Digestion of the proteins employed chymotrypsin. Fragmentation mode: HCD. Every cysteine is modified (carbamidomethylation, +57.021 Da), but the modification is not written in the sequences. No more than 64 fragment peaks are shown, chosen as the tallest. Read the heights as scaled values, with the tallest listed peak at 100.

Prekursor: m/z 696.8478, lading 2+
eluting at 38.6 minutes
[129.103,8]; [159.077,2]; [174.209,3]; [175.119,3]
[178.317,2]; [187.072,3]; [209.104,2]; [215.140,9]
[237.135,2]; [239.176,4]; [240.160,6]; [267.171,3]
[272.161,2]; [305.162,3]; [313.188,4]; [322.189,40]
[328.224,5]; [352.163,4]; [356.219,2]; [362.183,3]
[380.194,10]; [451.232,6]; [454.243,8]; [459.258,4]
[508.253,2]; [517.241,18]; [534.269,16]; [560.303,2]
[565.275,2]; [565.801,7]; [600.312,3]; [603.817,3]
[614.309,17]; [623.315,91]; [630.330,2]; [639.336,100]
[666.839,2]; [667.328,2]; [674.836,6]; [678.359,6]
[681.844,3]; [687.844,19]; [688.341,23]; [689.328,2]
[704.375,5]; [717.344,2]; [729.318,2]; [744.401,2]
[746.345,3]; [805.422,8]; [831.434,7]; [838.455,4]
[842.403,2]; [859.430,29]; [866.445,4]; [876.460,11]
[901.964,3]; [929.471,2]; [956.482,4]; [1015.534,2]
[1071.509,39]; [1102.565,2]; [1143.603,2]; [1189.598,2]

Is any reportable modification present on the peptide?
No reportable modification.

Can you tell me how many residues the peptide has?
13 residues.

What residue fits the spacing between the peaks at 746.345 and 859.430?
A difference of 113.085 is observed; it matches leucine or isoleucine (L/I), residue mass 113.084.

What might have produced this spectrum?
DASSRATGIPDRF 0.99

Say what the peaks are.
[(639.34, "y(12) 2+"), (322.19, "y(2)"), (1071.51, "b(11)"), (859.43, "b(9)"), (688.34, "prec-NH3 2+"), (687.84, "prec-H2O 2+"), (517.24, "b(5)"), (614.31, "b(12) 2+"), (534.27, "y(4)"), (876.46, "y(8)"), (805.42, "y(7)"), (831.43, "a(9)"), (704.38, "y(6)"), (956.48, "b(10)"), (603.82, "y(11) 2+"), (187.07, "b(2)"), (305.16, "y(2)-NH3"), (746.35, "b(8)"), (630.33, "y(5)-NH3"), (272.16, "internal TGI"), (1015.53, "y(9)-NH3"), (1102.57, "y(10)-NH3"), (1189.60, "y(11)-NH3"), (729.32, "b(8)-NH3"), (159.08, "a(2)"), (689.33, "b(7)"), (560.30, "y(10) 2+"), (842.40, "b(9)-NH3")]

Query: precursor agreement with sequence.
Taking 696.8469 as the calculated m/z, the error equals +1.2 ppm.

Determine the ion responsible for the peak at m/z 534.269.
m/z 534.269 is y(4): the last 4 residues (PDRF), charge 1+.

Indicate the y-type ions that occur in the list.
y2, y4, y6, y7, y8, y10, y11 and y12.